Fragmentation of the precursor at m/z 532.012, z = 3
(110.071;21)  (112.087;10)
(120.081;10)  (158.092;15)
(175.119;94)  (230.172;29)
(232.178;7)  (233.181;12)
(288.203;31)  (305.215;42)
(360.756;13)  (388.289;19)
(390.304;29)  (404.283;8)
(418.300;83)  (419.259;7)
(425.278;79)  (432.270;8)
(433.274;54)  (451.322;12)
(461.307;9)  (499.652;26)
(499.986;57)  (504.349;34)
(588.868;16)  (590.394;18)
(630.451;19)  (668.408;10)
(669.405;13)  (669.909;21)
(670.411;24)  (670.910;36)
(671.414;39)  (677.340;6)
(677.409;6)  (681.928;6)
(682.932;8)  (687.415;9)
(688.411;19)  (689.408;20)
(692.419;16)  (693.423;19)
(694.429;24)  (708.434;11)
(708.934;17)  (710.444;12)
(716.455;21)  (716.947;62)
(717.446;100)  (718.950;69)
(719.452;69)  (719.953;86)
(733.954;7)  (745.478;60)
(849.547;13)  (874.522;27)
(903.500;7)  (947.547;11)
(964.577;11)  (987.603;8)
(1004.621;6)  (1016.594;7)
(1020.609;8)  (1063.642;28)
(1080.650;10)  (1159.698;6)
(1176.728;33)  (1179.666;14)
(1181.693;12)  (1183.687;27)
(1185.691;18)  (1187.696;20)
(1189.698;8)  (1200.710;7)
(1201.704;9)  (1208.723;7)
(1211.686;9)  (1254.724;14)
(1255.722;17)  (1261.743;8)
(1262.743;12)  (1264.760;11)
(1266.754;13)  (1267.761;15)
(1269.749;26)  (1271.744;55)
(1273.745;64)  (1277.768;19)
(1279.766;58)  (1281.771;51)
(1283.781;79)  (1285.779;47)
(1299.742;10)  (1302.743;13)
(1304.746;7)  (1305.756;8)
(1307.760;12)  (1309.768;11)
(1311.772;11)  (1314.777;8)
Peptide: (+304.21)-IVLDK(+304.21)LER (0.80); or something else (0.20)
Observed mass: 1593.014 Da
Explained peaks: 175.119 [y(1)] | 849.547 [y(4)] | 425.278 [y(4)++] | 964.577 [y(5)] | 1176.728 [y(7)] | 588.868 [y(7)++] | 418.300 [b(1)] | 630.451 [b(3)] | 745.478 [b(4)] | 158.092 [y(1)-NH3] | 947.547 [y(5)-NH3] | 1159.698 [y(7)-NH3] | 390.304 [a(1)] | 112.087 [R-NH3 immonium] | 305.215 [whole tag]

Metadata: The sample was sourced from Homo sapiens. Proteolysis: trypsin. Dissociation method: HCD.